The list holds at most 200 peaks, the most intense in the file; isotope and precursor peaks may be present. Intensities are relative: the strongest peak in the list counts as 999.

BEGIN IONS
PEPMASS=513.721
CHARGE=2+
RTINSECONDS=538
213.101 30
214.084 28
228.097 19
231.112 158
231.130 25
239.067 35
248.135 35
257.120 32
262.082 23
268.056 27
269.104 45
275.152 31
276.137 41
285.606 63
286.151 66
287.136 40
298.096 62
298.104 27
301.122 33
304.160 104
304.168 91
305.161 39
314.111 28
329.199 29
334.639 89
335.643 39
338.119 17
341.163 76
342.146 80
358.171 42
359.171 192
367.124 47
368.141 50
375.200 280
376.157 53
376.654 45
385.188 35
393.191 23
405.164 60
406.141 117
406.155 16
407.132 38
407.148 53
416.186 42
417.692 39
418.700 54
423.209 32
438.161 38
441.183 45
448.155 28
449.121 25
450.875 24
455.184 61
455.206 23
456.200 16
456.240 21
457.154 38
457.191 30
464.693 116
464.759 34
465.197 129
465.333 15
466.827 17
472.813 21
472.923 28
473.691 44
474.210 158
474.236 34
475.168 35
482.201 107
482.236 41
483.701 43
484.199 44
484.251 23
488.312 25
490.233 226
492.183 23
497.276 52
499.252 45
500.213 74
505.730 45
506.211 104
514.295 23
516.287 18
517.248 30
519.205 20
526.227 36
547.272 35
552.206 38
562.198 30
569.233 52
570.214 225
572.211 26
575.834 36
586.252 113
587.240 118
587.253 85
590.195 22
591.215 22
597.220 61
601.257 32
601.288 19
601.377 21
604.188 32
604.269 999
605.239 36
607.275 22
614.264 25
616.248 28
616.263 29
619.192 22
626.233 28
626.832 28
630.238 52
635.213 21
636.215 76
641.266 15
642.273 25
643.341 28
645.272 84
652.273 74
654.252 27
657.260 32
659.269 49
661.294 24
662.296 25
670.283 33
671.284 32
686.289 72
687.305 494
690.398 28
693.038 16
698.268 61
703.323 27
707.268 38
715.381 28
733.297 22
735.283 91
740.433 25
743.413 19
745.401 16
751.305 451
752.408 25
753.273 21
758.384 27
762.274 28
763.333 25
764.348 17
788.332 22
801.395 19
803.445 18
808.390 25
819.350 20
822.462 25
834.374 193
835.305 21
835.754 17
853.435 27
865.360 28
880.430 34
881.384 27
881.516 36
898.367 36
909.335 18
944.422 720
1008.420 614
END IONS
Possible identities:
- QFM[+15.9949]NDAER: 99%
Mods: oxidation on M3
Elemental formula: C41H63N13O16S
Calculated mass: 1025.4236 Da
Protein: Nitroreductase domain-containing protein (BruAb2_0725, Q577Q3)
Species: Brucella abortus
Measured neutral mass: 1025.427 Da
Order taken from the database: E7-R8
Interpreted peaks: 248.135: a2; 276.137: b2; 286.151: y2-H2O; 287.136: y2-NH3; 304.160: y2; 305.161: y2 isotope; 358.171: y3-NH3; 359.171: b3-CH4SO; 375.200: y3; 376.157: y6^2; 376.654: y6^2 isotope; 405.164: b3-H2O; 406.141: b3-NH3; 407.148: b3-NH3 isotope; 441.183: y7-NH3^2; 490.233: y4; 519.205: b4-H2O; 586.252: y5-H2O; 587.240: y5-NH3; 587.253: y5-H2O isotope; 604.269: y5; 635.213: b5-NH3; 687.305: y6-CH4SO; 733.297: y6-H2O; 751.305: y6; 834.374: y7-CH4SO; 835.305: b7-NH3; 898.367: y7

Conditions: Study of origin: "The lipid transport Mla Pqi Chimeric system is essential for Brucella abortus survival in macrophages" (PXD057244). Source species: Brucella abortus. Sample conditions: material: cell lysate; extract: Strep-tag affinity pull-down of MpcA (MagStrep XT beads). The proteins had been digested by trypsin. The mass spectrometer was timsTOF Pro.